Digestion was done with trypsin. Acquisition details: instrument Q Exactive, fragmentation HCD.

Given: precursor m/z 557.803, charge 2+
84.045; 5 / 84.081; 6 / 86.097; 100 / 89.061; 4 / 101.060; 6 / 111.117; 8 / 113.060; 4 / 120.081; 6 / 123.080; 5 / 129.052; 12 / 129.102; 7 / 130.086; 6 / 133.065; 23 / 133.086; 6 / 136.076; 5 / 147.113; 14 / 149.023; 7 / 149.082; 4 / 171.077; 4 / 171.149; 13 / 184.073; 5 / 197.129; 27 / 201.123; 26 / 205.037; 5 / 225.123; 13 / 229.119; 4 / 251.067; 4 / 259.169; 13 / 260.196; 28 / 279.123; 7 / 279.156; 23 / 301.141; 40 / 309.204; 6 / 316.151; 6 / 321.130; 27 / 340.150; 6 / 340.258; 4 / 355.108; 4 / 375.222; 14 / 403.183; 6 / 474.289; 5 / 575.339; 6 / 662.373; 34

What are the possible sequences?
[-17.0265]-QIDLSTVDLK, almost certain

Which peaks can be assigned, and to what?
147.113 -> y1, 260.196 -> y2, 375.222 -> y3, 474.289 -> y4, 575.339 -> y5, 662.373 -> y6, 225.123 -> b2, 340.150 -> b3, 129.102 -> y1-H2O, 130.086 -> y1-NH3, 84.045 -> a1, 197.129 -> a2, 201.123 -> int(LS), 229.119 -> int(ID), 316.151 -> int(DLS), 403.183 -> int(STVD), 84.081 -> imm. K-NH3, 86.097 -> imm. L/I

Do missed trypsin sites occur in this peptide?
Missed cleavages: none.